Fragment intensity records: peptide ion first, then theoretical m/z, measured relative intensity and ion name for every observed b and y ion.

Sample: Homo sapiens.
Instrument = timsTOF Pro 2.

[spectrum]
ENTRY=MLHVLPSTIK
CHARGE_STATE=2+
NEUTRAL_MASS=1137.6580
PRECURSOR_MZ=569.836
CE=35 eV
m/z	intensidad	asignación
382.191	100.0	b3
448.277	58.4	y4
481.259	85.4	b4
545.329	65.2	y5
594.343	44.9	b5
658.413	96.6	y6
691.396	30.3	b6
757.482	10.1	y7
894.541	39.3	y8

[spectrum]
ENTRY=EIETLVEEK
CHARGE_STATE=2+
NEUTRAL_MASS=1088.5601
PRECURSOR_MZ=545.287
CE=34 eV
m/z	intensidad	asignación
276.155	41.1	y2
405.198	100.0	y3
504.266	87.4	y4
617.350	81.4	y5
685.377	31.8	b6
718.398	29.2	y6
847.441	7.9	y7
960.525	27.8	y8

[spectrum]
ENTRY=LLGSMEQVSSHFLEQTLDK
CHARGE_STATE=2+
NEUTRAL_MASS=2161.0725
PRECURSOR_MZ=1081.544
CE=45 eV
m/z	intensidad	asignación
371.229	100.0	b4
476.271	36.8	y4
604.330	39.1	y5
631.312	18.0	b6
733.373	27.8	y6
1217.616	24.1	y10